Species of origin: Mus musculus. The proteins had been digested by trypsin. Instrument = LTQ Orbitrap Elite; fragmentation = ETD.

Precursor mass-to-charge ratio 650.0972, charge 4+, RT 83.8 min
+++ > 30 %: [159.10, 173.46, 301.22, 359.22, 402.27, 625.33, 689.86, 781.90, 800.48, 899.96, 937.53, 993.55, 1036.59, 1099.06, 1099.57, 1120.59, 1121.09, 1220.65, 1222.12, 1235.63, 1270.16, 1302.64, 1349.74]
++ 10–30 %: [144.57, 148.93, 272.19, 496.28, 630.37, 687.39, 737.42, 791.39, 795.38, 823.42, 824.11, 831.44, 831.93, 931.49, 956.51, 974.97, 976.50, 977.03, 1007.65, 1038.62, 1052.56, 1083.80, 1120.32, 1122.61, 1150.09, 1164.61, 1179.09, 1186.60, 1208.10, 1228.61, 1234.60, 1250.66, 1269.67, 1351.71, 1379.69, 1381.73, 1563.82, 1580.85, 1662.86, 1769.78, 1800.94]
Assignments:
159.10: z1
272.19: z2
359.22: z3
496.28: z4
737.42: z6
993.55: z8
625.33: z10++
689.86: z11++
781.90: z13++
831.44: z14++
899.96: z15++
956.51: z16++
1099.06: z19++
823.42: z22+++
301.22: c3
402.27: c4
630.37: c6
687.39: c7
800.48: c8
937.53: c9
1036.59: c10
1349.74: c13
931.49: c17++
1120.59: c20++
1220.65: c22++
1122.61: z9+H
1250.66: z10+H
1662.86: z14+H
1099.57: z19++ M+1
1121.09: c20++ M+1
Suggested sequence: LIGTMPGIHVSPEQQQQQLHSLR - almost certain, 99%
Mods: none
Formula: C112H185N35O34S
Calculated monoisotopic mass: 2596.3544 Da
Mass error: +2.0 ppm
Matched intensity: 59%
Taxon: Mus musculus
Stretches of unproven order: I2-G3, M5-P6, S11-P12, Q18-L19